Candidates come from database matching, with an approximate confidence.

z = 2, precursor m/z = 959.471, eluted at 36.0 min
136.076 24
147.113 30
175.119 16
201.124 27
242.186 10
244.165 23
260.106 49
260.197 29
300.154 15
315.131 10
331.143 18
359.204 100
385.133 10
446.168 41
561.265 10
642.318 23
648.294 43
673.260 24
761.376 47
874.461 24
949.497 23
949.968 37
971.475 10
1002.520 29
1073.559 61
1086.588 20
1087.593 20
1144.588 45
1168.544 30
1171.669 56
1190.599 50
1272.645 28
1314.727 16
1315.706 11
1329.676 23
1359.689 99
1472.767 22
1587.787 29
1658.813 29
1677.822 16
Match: MQADISQAAQILSSDPSR, probability 99%
Mods: none | Elemental formula: C78H132N24O30S | Theoretical neutral mass: 1916.9262 Da | Share of listed intensity explained: 60% | Bonds covered: 14 of 17 | Species: Homo sapiens | Measured neutral mass: 1916.927 Da
Ions assigned: 359.204: y3; 1359.689: y13; 1073.559: y10; 260.106: b2; 761.376: y7; 1144.588: y11; 648.294: y6; 446.168: b4; 1658.813: y16; 1587.787: y15; 1002.520: y9; 1272.645: y12; 201.124: IS internal; 874.461: y8; 1472.767: y14; 331.143: b3; 175.119: y1; 300.154: ADI internal; 315.131: QAD internal; 561.265: y5

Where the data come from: The sample is from Homo sapiens. Sample conditions: run type: fraction series; strain: Hep3B; material: cells; health: hepatocellular carcinoma; method: Q Exactive, data-dependent LC-MS/MS; fraction: fraction 9. Fragmentation used: HCD.